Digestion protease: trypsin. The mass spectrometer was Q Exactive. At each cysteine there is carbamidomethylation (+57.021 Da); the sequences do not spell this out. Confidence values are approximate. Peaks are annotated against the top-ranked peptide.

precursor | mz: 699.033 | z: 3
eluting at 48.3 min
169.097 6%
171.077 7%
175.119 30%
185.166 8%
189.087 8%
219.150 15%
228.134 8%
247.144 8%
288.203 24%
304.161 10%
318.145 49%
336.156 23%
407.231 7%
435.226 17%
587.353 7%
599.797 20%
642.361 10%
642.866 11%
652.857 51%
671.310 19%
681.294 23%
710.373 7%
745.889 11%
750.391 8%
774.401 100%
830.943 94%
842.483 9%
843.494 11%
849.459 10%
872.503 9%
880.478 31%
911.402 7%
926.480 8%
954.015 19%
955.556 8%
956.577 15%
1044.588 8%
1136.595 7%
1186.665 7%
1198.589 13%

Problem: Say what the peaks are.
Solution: 175.119: y1, 750.391: y6, 849.459: y7, 652.857: y11++, 710.373: y12++, 745.889: y13++, 774.401: y14++, 830.943: y15++, 880.478: y16++, 954.015: y17++, 189.087: b2, 336.156: b3, 435.226: b4, 171.077: b2-H2O, 318.145: b3-H2O, 407.231: a4, 219.150: int FV-CO, 247.144: int FV

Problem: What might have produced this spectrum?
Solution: STFVIGADGRIEVAQYNVR
Estimated confidence: very high

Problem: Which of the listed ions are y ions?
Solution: y1, y6, y7, y11, y12, y13, y14, y15, y16 and y17.